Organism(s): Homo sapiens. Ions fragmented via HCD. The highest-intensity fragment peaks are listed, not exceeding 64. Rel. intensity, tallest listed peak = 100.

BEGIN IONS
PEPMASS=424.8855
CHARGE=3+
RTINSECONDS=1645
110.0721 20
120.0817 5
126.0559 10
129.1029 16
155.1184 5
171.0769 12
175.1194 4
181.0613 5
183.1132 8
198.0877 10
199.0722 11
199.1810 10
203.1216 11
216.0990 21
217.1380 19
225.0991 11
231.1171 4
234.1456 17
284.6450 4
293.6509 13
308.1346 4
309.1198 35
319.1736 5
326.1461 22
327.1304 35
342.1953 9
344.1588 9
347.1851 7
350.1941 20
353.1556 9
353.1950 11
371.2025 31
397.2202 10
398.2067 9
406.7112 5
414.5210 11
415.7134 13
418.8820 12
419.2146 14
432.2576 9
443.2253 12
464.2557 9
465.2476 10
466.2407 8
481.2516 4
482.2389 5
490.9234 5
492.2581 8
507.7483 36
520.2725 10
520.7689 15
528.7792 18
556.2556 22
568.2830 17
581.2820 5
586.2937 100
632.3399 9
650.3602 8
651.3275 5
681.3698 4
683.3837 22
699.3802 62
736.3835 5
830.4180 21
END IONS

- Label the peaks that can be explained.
  imm. H at 110.0721, y1-H2O at 129.1029, b2-H2O at 198.0877, b2-NH3 at 199.0722, int(VM-CO) at 203.1216, b2 at 216.0990, int(HS) at 225.0991, int(VM) at 231.1171, y2 at 234.1456, y5-H2O 2+ at 284.6450, y5 2+ at 293.6509, b3-H2O at 326.1461, b3-NH3 at 327.1304, b3 at 344.1588, y6 2+ at 350.1941, int(SQH) at 353.1556, y3-H2O at 353.1950, y3 at 371.2025, y7-H2O 2+ at 406.7112, y7 2+ at 415.7134, parent-H2O 3+ at 418.8820, parent-NH3 3+ at 419.2146, b4 at 443.2253, y8 2+ at 465.2476, int(LSQH) at 466.2407, y4-H2O at 481.2516, y4-NH3 at 482.2389, y9-H2O 2+ at 520.2725, y9-NH3 2+ at 520.7689, b5-H2O at 556.2556, y5-H2O at 568.2830, y5 at 586.2937, y6-H2O at 681.3698, y6 at 699.3802, y7 at 830.4180

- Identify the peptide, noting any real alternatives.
  1. QSQVMLSQHSK, 0.99

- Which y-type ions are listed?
  y2, y3, y5, y6, y7 and y8.

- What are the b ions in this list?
  b2, b3 and b4.

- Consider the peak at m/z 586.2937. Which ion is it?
  m/z 586.2937 is assigned as y5, that is, the last 5 residues (SQHSK), charge 1+.

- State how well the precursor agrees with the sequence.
  theoretical_mz=424.8837; error=+4.3 ppm.